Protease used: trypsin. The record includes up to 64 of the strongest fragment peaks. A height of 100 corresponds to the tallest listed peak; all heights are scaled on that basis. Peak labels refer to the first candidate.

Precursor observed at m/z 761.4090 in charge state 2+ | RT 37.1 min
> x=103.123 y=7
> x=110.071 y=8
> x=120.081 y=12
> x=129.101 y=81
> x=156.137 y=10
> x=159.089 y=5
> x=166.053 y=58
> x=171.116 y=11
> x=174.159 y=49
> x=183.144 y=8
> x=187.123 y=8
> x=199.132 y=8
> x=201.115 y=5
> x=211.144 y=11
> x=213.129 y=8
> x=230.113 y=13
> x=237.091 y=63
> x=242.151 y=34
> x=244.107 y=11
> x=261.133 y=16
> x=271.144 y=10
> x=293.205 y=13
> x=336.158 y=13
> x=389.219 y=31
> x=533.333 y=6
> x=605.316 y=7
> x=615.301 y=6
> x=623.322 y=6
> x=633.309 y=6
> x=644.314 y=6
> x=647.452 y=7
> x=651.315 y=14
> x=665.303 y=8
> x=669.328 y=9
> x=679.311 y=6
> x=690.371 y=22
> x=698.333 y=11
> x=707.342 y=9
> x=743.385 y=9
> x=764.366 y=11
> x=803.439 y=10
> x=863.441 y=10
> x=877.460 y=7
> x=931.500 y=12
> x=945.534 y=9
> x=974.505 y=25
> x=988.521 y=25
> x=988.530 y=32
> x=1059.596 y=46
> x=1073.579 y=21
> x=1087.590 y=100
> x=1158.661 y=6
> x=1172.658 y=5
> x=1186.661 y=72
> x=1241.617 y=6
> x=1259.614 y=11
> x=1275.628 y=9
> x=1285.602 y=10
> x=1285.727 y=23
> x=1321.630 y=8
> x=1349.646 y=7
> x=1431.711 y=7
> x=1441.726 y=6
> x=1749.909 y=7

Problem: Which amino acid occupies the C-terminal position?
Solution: Methionine (M).

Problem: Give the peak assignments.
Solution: 110.071 [immonium H], 166.053 [y1], 211.144 [b2], 237.091 [y2], 336.158 [y3], 803.439 [b8], 931.500 [b10], 988.521 [b11], 1059.596 [a12], 1087.590 [b12], 1158.661 [a13], 1186.661 [b13], 1285.727 [b14]

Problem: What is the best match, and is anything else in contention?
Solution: LPLVGGHEGAGVVVAM(ox) (99%)